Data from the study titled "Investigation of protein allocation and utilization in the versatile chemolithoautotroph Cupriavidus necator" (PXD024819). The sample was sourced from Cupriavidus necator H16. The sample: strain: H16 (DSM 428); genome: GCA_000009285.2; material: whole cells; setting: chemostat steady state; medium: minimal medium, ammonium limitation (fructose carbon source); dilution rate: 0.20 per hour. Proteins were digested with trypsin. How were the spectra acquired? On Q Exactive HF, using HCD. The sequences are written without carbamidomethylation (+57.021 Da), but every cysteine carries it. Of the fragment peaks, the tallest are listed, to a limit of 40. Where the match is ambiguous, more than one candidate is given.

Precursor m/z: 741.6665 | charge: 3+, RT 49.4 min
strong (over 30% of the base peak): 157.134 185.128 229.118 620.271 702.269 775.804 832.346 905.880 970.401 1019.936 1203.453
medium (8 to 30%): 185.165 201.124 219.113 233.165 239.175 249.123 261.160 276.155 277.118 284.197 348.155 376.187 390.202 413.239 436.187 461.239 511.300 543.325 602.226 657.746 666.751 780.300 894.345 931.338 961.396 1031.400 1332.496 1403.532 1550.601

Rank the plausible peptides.
ALVEFLFAEGN[Deamidated]HNCPSCEK
Chance of being right: 0.95

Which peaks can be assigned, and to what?
276.155 = y2, 436.187 = y3, 620.271 = y5, 780.300 = y6, 894.345 = y7, 1031.400 = y8, 1203.453 = y10, 602.226 = y10++, 1332.496 = y11, 666.751 = y11++, 1403.532 = y12, 702.269 = y12++, 1550.601 = y13, 775.804 = y13++, 832.346 = y14++, 905.880 = y15++, 970.401 = y16++, 1019.936 = y17++, 185.128 = b2, 284.197 = b3, 413.239 = b4, 657.746 = y11-H2O++, 961.396 = y16-H2O++, 157.134 = a2, 201.124 = internal VE-CO, 219.113 = internal FA, 229.118 = internal VE, 233.165 = internal FL-CO, 249.123 = internal EF-CO, 261.160 = internal FL, 277.118 = internal EF, 348.155 = internal FAE, 376.187 = internal VEF, 390.202 = internal EFL, 461.239 = internal LFAE

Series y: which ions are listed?
y2, y3, y5, y6, y7, y8, y10, y11, y12, y13, y14, y15, y16 and y17.

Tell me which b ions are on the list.
b2, b3 and b4.

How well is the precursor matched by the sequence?
m/z (calc) = 741.6664; error = +0.2 ppm.

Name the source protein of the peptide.
NAD-reducing hydrogenase HoxS subunit gamma (hoxU, P22318), residues 84 to 102.